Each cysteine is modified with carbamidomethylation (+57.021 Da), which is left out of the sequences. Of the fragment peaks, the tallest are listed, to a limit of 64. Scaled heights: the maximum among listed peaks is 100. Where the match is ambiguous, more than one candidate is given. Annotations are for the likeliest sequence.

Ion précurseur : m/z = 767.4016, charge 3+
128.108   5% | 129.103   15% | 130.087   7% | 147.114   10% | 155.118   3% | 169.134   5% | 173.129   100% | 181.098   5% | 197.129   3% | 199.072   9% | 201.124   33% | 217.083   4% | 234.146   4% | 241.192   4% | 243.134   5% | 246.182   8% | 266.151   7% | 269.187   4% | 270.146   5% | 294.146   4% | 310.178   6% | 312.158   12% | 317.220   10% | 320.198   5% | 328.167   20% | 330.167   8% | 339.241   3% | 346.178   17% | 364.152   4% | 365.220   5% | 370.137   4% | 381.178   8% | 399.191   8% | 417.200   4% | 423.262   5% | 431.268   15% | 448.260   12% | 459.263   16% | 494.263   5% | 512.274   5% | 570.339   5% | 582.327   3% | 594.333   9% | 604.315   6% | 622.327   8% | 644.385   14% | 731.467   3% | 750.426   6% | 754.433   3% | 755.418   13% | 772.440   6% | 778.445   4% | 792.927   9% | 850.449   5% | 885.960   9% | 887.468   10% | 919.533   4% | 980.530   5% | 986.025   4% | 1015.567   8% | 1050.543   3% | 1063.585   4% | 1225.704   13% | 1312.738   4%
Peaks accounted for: y1 = 147.114, y2 = 246.182, y3 = 317.220, y4 = 448.260, y6 = 644.385, y7 = 772.440, y8 = 887.468, y9 = 1015.567, y11 = 1225.704, y12 = 1312.738, y16(2+) = 792.927, y17(2+) = 850.449, y18(2+) = 885.960, y20(2+) = 986.025, y21(2+) = 1050.543, b2 = 201.124, b3 = 330.167, b4 = 417.200, y1-H2O = 129.103, y1-NH3 = 130.087, y7-NH3 = 755.418, b3-H2O = 312.158, b4-H2O = 399.191, b5-H2O = 512.274, a2 = 173.129, internal PV-CO = 169.134, internal PV = 197.129, internal ES-H2O = 199.072, internal ES = 217.083, internal LE = 243.134, internal PIK = 339.241, internal PIKDQ = 582.327
Plausible peptides:
1) SLESLADGGSASPIKDQPVMAVK (0.99)
Modifications: none; Elemental formula: C98H166N26O35S; Calculated mass: 2299.1730 Da; Backbone bonds with an ion: 16 of 22; Protein's organism: Homo sapiens; Neutral mass: 2299.183 Da

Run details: The specimen is from Homo sapiens. Peptides were produced with trypsin as the protease. The method of fragmentation was HCD.